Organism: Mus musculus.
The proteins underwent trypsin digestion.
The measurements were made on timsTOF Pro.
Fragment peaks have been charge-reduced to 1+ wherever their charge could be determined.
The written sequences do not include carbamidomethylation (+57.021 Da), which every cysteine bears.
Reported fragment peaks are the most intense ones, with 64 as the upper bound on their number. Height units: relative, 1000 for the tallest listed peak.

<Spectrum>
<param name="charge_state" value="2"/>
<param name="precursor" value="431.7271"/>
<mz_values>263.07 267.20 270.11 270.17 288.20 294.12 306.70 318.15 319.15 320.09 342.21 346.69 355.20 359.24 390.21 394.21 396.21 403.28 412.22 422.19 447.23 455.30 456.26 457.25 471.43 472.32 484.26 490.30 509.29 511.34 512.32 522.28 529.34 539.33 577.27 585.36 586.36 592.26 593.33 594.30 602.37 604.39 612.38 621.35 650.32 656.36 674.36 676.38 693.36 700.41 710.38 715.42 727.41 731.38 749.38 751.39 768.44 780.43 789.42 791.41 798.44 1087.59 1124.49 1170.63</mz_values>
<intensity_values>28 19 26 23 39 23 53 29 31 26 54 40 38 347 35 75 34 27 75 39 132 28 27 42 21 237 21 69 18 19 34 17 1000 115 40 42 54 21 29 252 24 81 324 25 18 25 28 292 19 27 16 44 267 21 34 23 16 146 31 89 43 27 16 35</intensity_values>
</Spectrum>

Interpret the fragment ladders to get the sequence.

A neutral mass of 861.440 Da follows from the precursor at m/z 431.7271 with charge 2+.

y ions in order from the C-terminus, measured from water plus a proton (19.018):
y2 288.20: +269.18 = a gap (could be L/I + R, in either order)
y3 359.24: +71.04 = A
y4 472.32: +113.08 = L/I
y5 529.34: +57.02 = G
y6 676.38: +147.04 = M(+15.99)
y7 791.41: +115.03 = D
From the last y ion up to MH+: 71.04 = A

Result: ADM(ox)GLA[gap 269.18], incomplete where a mass is shown. Any L could be I.

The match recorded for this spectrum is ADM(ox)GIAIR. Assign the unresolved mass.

269.18: IR, 269.185 by calculation
Peptide mass: 861.438 Da (calculated).

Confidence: near certain, 99%
Fragment matches:
m/z 288.20: y2
m/z 359.24: y3
m/z 472.32: y4
m/z 529.34: y5
m/z 676.38: y6
m/z 791.41: y7
m/z 396.21: y7^2
m/z 342.21: y3-NH3
m/z 455.30: y4-NH3
m/z 512.32: y5-NH3
m/z 612.38: y6-CH4SO
m/z 727.41: y7-CH4SO
m/z 263.07: internal-DM(ox)
m/z 318.15: internal-M(ox)GI
m/z 320.09: internal-DM(ox)G